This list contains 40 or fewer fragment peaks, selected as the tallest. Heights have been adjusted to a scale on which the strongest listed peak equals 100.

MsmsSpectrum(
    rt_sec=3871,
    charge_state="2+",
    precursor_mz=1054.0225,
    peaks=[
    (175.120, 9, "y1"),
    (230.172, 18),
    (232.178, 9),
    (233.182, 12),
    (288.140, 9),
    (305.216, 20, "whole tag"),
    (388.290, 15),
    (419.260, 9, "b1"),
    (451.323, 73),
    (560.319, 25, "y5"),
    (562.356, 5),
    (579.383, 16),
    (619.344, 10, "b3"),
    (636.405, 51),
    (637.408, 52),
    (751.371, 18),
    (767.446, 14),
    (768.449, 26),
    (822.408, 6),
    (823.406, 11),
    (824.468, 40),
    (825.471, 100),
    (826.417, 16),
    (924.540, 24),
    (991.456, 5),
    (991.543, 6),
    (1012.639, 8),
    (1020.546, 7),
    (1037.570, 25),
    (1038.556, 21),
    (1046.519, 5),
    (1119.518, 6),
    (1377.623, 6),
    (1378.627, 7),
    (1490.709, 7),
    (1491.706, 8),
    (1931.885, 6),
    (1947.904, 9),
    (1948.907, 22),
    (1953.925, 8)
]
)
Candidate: [TMTpro]-NAELGAEGEEQDSVAQR
Chance of being right: 0.90
PTMs: a TMTpro tag on the N-terminus | Chemical formula: C79[13C]7H140N24[15N]2O35 | Calculated monoisotopic mass: 2106.0150 Da | Precursor error: +7.3 ppm | Bond coverage: 4 of 16 | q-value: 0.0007 | Organism: Mus musculus | Measured neutral mass: 2106.030 Da | Stretches of unproven order: A2-E3, L4-D12, S13-Q16

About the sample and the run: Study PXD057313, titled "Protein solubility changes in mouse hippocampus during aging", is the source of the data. The material is from Mus musculus. Recorded for this sample: run type: fraction series; material: hippocampus; fraction: 8. Proteins were digested with trypsin. Acquisition: HCD on Orbitrap Exploris 480.